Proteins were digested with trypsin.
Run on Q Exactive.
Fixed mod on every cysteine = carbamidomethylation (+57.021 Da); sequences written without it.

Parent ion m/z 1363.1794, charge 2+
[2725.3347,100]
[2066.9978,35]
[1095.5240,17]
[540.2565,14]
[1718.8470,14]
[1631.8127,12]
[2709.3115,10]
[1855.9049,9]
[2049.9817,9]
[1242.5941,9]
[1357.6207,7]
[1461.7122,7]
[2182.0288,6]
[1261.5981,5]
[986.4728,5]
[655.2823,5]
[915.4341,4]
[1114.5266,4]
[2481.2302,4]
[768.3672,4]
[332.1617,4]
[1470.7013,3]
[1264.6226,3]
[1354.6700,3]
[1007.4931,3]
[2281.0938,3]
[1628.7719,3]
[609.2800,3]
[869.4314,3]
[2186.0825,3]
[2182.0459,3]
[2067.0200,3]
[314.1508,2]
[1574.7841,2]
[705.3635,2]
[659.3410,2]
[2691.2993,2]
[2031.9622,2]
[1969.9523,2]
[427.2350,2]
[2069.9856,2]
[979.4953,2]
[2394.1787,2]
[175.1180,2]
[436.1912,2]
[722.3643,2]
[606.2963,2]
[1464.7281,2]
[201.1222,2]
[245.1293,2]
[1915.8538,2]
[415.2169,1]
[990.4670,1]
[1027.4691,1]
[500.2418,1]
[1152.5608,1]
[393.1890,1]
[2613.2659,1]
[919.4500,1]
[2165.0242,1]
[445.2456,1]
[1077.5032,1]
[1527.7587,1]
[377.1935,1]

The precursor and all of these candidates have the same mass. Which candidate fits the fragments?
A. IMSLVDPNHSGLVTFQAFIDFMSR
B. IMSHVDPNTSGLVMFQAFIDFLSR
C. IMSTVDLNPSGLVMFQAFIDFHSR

A (IMSLVDPNHSGLVTFQAFIDFMSR). Matched b and y ions stand at 26 for A, 5 for B and 5 for C.

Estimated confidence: 99%
Marked peaks: 175.1180 (y1), 201.1222 (internal SL), 245.1293 (b2), 314.1508 (b3-H2O), 332.1617 (b3), 393.1890 (y3), 415.2169 (internal SLVD), 427.2350 (b4-H2O), 436.1912 (internal PNHS), 445.2456 (b4), 540.2565 (y4), 606.2963 (internal PNHSGL), 655.2823 (y5), 659.3410 (b6), 768.3672 (y6), 915.4341 (y7), 919.4500 (y16-H2O^2+), 979.4953 (b18^2+), 986.4728 (y8), 990.4670 (b9-NH3), 1007.4931 (b9), 1077.5032 (b10-NH3), 1114.5266 (y9), 1261.5981 (y10), 1264.6226 (b12), 1461.7122 (y12), 1574.7841 (y13), 1631.8127 (y14), 1718.8470 (y15), 1855.9049 (y16), 1969.9523 (y17), 2049.9817 (y18-NH3), 2066.9978 (y18), 2182.0288 (y19), 2186.0825 (b20), 2281.0938 (y20), 2394.1787 (y21), 2481.2302 (y22), 2725.3347 (precursor)